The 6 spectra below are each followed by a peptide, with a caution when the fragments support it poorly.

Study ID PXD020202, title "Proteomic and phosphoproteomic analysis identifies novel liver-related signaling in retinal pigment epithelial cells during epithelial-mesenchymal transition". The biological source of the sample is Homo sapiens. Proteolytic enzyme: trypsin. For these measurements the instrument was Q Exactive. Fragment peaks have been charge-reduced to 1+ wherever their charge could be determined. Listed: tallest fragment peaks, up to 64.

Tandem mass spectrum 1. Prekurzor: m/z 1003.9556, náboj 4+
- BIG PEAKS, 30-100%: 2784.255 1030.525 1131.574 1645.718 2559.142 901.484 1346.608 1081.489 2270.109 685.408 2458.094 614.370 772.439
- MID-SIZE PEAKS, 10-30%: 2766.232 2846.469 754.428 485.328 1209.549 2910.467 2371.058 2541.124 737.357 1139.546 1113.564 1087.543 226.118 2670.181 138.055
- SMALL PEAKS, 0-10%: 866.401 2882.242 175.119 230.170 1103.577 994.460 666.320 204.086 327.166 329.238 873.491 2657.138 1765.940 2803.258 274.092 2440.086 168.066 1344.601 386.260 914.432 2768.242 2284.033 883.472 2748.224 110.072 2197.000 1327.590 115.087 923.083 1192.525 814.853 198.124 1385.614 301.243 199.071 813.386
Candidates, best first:
#1 [TMT6plex]-VGVEASEETPQTSSSSARPGT[Phospho]PSDHQSQEASQFER, probability 0.75
#2 [TMT6plex]-VGVEASEETPQTSSSS[Phospho]ARPGTPSDHQSQEASQFER, probability 0.10
#3 [TMT6plex]-VGVEASEETPQTSSS[Phospho]SARPGTPSDHQSQEASQFER, probability 0.05
Too few site-determining ions to place the modification firmly.
Protein match: GRB10-interacting GYF protein 2 (GIGYF2, Q6Y7W6)
Peak annotations for the leading candidate:
- 175.12: y1
- 226.12: y3(2+)
- 666.32: y5
- 737.36: y6
- 866.40: y7
- 994.46: y8
- 1081.49: y9
- 1209.55: y10
- 1346.61: y11
- 1645.72: y14
- 2657.14: y24
- 2882.24: y26
- 329.24: b1
- 386.26: b2
- 485.33: b3
- 614.37: b4
- 685.41: b5
- 772.44: b6
- 901.48: b7
- 1030.53: b8
- 1131.57: b9
- 1192.53: y10-NH3
- 814.85: y14-NH3(2+)
- 2197.00: y20-H3PO4
- 2284.03: y21-H3PO4
- 2371.06: y22-H3PO4
- 2458.09: y23-H3PO4
- 2559.14: y24-H3PO4
- 2784.26: y26-H3PO4
- 754.43: b6-H2O
- 883.47: b7-H2O
- 1113.56: b9-H2O
- 2270.11: b21-H3PO4
- 301.24: a1
- 873.49: a7
- 1103.58: a9
- 327.17: internal TPQ
- 110.07: immonium H
- 230.17: whole tag

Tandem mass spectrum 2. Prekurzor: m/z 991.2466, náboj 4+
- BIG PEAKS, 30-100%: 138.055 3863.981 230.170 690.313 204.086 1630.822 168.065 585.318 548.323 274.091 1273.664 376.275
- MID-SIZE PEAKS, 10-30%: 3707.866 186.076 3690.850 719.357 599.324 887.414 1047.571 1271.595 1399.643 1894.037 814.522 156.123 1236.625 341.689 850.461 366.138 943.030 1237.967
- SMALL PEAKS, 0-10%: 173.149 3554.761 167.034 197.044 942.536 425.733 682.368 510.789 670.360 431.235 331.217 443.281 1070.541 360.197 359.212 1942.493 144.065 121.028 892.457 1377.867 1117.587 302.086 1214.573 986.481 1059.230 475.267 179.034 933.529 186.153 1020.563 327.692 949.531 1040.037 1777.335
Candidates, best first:
#1 [TMT6plex]-ESEDK[TMT6plex]PEIEDVGS[Phospho]DEEEEK[TMT6plex]K[TMT6plex]DGDK[TMT6plex], probability 0.90
Chemical formula: C150[13C]20H275N33[15N]5O66P | Calculated monoisotopic mass: 3960.9591 Da | Precursor mass error: -0.5 ppm | Share of listed intensity explained: 31% | Protein match: Heat shock protein HSP 90-alpha (HSP90AA1, P07900) | Stretches of unproven order: S2-D4, P6-E7, I8-D10, V11-S13, K19-D21, G22-D23
Peak annotations:
- 376.28: y1
- 548.32: y3
- 1377.87: y6
- 1894.04: y10
- 670.36: y11(3+)
- 359.21: b1
- 690.31: b4
- 1047.57: b5
- 1273.66: b7
- 1630.82: b10
- 1117.59: y14-H3PO4(2+)
- 331.22: a1
- 230.17: whole tag

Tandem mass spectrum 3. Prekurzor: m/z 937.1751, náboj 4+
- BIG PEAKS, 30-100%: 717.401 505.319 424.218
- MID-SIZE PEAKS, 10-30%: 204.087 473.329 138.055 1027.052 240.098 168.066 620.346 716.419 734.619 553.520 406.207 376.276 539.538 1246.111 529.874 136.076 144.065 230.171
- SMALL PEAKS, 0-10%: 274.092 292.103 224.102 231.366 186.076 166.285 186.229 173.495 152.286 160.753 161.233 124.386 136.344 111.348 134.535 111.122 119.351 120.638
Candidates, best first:
#1 [Acetyl]-M[Oxidation]ANGTNASAPYY[Phospho]SYEYYLDYLDLIPVDEK[TMT6plex], probability 0.10
#2 [Acetyl]-M[Oxidation]ANGTNASAPYYSY[Phospho]EYYLDYLDLIPVDEK[TMT6plex], probability 0.05
#3 [Acetyl]-M[Oxidation]ANGTNASAPYYSYEYYLDY[Phospho]LDLIPVDEK[TMT6plex], probability 0.05
#4 [Acetyl]-M[Oxidation]ANGTNASAPYYSYEY[Phospho]YLDYLDLIPVDEK[TMT6plex], probability 0.05
Too few site-determining ions to place the modification firmly.
Peak annotations for the leading candidate:
- 376.28: y1
- 505.32: y2
- 620.35: y3
- 717.40: y10(2+)
- 136.08: immonium Y
- 230.17: whole tag

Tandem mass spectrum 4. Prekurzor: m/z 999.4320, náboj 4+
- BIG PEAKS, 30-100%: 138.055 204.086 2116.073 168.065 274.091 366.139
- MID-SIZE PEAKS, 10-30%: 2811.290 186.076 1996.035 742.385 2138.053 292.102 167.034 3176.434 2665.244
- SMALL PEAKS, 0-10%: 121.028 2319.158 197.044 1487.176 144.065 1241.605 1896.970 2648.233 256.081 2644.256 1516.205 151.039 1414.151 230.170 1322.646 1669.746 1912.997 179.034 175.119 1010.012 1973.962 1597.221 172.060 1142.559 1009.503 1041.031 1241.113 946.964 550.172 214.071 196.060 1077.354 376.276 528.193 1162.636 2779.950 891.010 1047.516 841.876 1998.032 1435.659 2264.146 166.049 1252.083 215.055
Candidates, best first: no confident match

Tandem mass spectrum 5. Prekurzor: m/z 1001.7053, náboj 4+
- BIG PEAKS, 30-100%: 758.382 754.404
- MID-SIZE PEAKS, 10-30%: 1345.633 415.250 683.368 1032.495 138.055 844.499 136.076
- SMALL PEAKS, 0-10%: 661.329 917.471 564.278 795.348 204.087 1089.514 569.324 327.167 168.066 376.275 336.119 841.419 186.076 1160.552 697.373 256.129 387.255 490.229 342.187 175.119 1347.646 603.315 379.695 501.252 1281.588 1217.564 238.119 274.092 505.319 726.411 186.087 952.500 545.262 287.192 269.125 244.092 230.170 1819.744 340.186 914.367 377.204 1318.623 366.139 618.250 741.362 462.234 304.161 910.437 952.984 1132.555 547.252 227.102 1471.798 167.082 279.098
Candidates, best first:
#1 [TMT6plex]-GQPGNAYDGAGQPSAAYLSMSQGAVANANST[Phospho]PPPYER, probability 0.80
#2 [TMT6plex]-GQPGNAYDGAGQPSAAYLSMSQGAVANANS[Phospho]TPPPYER, probability 0.05
Too few site-determining ions to place the modification firmly.
Protein match: RNA-binding protein 14 (RBM14, Q96PK6)
Peak annotations for the leading candidate:
- 175.12: y1
- 304.16: y2
- 564.28: y4
- 661.33: y5
- 758.38: y6
- 379.70: y6(2+)
- 287.19: b1
- 415.25: b2
- 569.32: b4
- 683.37: b5
- 754.40: b6
- 917.47: b7
- 1032.50: b8
- 1089.51: b9
- 1160.55: b10
- 1217.56: b11
- 1345.63: b12
- 547.25: y4-NH3
- 741.36: y6-NH3
- 841.42: y7-H3PO4
- 387.26: a2
- 726.41: a6
- 1132.56: a10
- 186.09: internal NA
- 238.12: internal PSA-H2O
- 244.09: internal DGA
- 256.13: internal PSA
- 269.13: internal PGN
- 279.10: internal YD
- 327.17: internal PSAA
- 336.12: internal YDG
- 490.23: internal PSAAY
- 603.32: internal PSAAYL
- 618.25: internal PGNAYD
- 136.08: immonium Y
- 230.17: whole tag

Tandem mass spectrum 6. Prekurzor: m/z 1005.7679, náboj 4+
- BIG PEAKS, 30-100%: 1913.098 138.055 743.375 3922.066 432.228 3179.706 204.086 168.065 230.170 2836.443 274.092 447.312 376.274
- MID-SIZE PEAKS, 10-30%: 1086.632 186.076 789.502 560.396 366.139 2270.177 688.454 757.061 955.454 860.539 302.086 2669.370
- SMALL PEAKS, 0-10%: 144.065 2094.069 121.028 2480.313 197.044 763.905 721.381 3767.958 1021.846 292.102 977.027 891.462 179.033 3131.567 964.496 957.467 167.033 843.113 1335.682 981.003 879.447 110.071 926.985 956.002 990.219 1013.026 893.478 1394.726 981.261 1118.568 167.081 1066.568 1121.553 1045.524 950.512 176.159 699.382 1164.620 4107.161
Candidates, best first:
#1 [TMT6plex]-SDPVDPDK[TMT6plex]EPEK[TMT6plex]EDVSASGPS[Phospho]PEATQLAK[TMT6plex], probability 0.80
Peak annotations:
- 376.27: y1
- 447.31: y2
- 560.40: y3
- 688.45: y4
- 789.50: y5
- 860.54: y6
- 1086.63: y8
- 432.23: b2
- 743.38: b5
- 955.45: b7
- 721.38: b9(2+)
- 757.06: b14(3+)
- 1335.68: b19(2+)
- 3179.71: y24-H3PO4
- 2836.44: b21-H3PO4
- 699.38: internal PDK[TMT6plex]E
- 230.17: whole tag